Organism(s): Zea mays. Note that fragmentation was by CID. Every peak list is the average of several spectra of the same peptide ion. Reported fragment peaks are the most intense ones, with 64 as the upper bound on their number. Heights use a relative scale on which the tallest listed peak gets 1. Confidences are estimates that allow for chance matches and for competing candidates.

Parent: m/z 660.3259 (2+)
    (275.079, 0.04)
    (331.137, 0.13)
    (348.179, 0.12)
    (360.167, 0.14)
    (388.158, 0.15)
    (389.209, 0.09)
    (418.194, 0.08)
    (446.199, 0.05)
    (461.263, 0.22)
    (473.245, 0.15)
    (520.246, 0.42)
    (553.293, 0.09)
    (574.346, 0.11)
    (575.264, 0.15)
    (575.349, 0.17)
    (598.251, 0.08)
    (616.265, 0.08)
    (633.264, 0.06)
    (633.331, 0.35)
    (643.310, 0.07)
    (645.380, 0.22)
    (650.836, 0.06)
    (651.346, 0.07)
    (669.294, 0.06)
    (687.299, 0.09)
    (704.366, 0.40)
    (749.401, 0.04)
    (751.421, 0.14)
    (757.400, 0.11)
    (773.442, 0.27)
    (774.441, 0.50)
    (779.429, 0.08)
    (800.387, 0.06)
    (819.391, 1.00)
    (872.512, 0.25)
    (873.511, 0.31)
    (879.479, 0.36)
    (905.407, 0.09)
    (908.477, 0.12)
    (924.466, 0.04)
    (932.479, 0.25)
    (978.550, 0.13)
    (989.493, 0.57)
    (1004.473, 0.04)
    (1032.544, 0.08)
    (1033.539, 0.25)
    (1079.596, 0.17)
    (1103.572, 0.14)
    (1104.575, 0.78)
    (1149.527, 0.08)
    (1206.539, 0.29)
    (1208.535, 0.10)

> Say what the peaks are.
y3 +VDR = 389.21, y4 +M = 520.25, y5 +I = 633.33, y6 +A = 704.37, y7 +D = 819.39, y8 +L = 932.48, y9 +G = 989.49, y10 +C[+57.0215] = 1149.53, y10++ = 575.26, y11 +G = 1206.54, b3 +IGC[+57.0215] = 331.14, b4 +G = 388.16, b6 +LD = 616.27, b7 +A = 687.30, b8 +I = 800.39, b6-H2O = 598.25, b7-H2O = 669.29, a4 = 360.17, int. GC[+57.0215]G = 275.08

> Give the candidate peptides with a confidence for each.
IGC[+57.0215]GLDAIMVDR
ID confidence: 99%

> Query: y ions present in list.
y3, y4, y5, y6, y7, y8, y9, y10 and y11.

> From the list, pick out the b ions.
b3, b4, b6, b7 and b8.